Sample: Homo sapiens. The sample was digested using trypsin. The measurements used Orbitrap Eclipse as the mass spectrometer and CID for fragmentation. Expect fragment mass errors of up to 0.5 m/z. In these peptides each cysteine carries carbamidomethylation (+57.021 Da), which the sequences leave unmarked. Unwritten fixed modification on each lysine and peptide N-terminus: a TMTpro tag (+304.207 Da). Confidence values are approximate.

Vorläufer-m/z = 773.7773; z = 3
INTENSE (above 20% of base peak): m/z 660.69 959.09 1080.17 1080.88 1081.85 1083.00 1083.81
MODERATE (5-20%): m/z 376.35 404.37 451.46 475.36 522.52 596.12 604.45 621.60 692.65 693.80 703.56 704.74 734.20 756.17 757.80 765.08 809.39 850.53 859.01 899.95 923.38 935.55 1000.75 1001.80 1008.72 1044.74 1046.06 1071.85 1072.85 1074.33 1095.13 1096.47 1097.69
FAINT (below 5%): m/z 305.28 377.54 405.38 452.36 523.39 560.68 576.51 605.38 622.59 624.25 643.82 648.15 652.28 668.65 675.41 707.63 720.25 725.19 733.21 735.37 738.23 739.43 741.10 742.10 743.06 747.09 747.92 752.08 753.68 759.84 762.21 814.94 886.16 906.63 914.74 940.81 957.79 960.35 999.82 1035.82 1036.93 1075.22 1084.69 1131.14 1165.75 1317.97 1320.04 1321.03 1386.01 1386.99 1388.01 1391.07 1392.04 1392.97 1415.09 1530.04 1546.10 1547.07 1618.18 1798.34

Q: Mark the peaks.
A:
m/z 451.46: y1 +K
m/z 522.52: y2 +A
m/z 621.60: y3 +V
m/z 692.65: y4 +A
m/z 596.12: y8²⁺
m/z 660.69: y9²⁺ +E
m/z 1546.10: y11 +PE
m/z 809.39: y12²⁺ +A
m/z 404.37: b1 +V
m/z 475.36: b2 +A
m/z 604.45: b3 +E
m/z 703.56: b4 +V
m/z 1000.75: b7 +APE
m/z 899.95: b14²⁺
m/z 756.17: b11-H2O²⁺
m/z 376.35: a1
m/z 576.51: a3
m/z 405.38: b1 iso1
m/z 452.36: y1 iso1
m/z 523.39: y2 iso1
m/z 605.38: b3 iso1
m/z 622.59: y3 iso1
m/z 693.80: y4 iso1
m/z 704.74: b4 iso1
m/z 1001.80: b7 iso1
m/z 1547.07: y11 iso1

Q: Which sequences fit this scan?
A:
1. VAEVAPEERENVAVAK | firm

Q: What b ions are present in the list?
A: b1, b2, b3, b4, b7 and b14.

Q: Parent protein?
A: Splicing regulator SDE2 (SDE2, Q6IQ49), residues 354 to 369.